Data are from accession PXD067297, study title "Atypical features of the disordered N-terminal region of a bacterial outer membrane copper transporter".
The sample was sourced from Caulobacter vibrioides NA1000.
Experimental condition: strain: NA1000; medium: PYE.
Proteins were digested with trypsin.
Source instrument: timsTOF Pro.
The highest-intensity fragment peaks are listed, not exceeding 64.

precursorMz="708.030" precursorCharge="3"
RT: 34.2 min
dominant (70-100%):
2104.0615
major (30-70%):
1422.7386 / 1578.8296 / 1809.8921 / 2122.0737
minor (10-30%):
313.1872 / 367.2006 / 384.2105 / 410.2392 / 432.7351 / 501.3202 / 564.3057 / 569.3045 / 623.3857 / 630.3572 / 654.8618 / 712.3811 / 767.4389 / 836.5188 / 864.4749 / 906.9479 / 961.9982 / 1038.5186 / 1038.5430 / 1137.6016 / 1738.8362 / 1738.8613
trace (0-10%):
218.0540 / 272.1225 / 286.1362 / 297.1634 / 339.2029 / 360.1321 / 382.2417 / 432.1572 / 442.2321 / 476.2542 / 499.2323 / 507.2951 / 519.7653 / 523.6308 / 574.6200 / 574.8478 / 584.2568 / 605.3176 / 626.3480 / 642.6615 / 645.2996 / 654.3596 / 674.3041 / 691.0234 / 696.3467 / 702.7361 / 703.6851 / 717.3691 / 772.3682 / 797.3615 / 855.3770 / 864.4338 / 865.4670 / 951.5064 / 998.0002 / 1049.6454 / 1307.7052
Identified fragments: y5 = 501.3202, y6 = 630.3572, y7 2+ = 384.2105, y8 = 864.4749, y8 2+ = 432.7351, y9 = 951.5064, y9 2+ = 476.2542, y10 = 1038.5430, y10 2+ = 519.7653, y11 = 1137.6016, y11 2+ = 569.3045, y13 = 1307.7052, y13 2+ = 654.3596, y14 = 1422.7386, y16 = 1578.8296, y17 = 1738.8613, y18 = 1809.8921, y19 2+ = 961.9982, b3 = 313.1872, b4-NH3 = 367.2006, b6-NH3 = 584.2568, b8-H2O = 797.3615, b9-NH3 = 855.3770, parent = 2122.0737, int(GVD) = 272.1225, int(C(+57.02)GVD) = 432.1572
What it could be:
- QALAC(+57.02)GVDGIVSSPHEAALAR - moderate
- QAIAC(+57.02)GVDGIVSSPHEAALAR - very low
I/L variants: identical fragment masses.
Measured neutral mass: 2121.068 Da